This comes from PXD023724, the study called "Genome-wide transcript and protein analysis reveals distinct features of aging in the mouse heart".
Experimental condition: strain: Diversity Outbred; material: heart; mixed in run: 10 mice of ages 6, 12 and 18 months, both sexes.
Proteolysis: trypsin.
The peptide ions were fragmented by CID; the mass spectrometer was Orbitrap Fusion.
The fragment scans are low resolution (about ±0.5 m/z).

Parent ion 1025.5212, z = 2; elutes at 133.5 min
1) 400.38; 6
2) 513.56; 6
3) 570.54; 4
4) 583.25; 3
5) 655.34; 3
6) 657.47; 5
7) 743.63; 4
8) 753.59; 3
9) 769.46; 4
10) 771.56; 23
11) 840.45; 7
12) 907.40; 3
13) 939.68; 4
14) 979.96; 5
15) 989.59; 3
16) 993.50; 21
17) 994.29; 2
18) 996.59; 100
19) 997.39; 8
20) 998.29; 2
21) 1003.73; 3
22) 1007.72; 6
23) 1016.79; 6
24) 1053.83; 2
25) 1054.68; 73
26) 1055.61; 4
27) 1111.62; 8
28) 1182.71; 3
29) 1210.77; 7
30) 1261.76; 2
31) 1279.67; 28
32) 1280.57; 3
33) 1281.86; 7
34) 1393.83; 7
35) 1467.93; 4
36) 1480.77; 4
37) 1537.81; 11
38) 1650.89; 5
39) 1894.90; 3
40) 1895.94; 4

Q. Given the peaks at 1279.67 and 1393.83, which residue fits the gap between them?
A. Gap: 114.16 | Match: asparagine (N) | Residue mass: 114.04

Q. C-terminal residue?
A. R (arginine).

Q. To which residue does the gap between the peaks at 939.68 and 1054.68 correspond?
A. Here the gap is 115.00, a match for aspartate (D) with its residue mass of 115.03.

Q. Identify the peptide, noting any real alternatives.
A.
- [+229.1629]-GLLGSNPADGVAWTC[+57.0215]FR	very high

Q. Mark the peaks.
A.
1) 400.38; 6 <b2+>
2) 513.56; 6 <b3+>
3) 570.54; 4 <b4+>
4) 583.25; 3 <unknown>
5) 655.34; 3 <unknown>
6) 657.47; 5 <b5+>
7) 743.63; 4 <a6+>
8) 753.59; 3 <b6-H2O+>
9) 769.46; 4 <y5+>
10) 771.56; 23 <b6+>
11) 840.45; 7 <y6+>
12) 907.40; 3 <unknown>
13) 939.68; 4 <b8+>
14) 979.96; 5 <unknown>
15) 989.59; 3 <unknown>
16) 993.50; 21 <unknown>
17) 994.29; 2 <unknown>
18) 996.59; 100 <y8+>
19) 997.39; 8 <unknown>
20) 998.29; 2 <unknown>
21) 1003.73; 3 <unknown>
22) 1007.72; 6 <unknown>
23) 1016.79; 6 <precursor-H2O++>
24) 1053.83; 2 <unknown>
25) 1054.68; 73 <b9+>
26) 1055.61; 4 <b9+ 13C>
27) 1111.62; 8 <y9+>
28) 1182.71; 3 <unknown>
29) 1210.77; 7 <b11+>
30) 1261.76; 2 <y11-H2O+>
31) 1279.67; 28 <y11+>
32) 1280.57; 3 <y11+ 13C>
33) 1281.86; 7 <b12+>
34) 1393.83; 7 <y12+>
35) 1467.93; 4 <b13+>
36) 1480.77; 4 <y13+>
37) 1537.81; 11 <y14+>
38) 1650.89; 5 <y15+>
39) 1894.90; 3 <unknown>
40) 1895.94; 4 <unknown>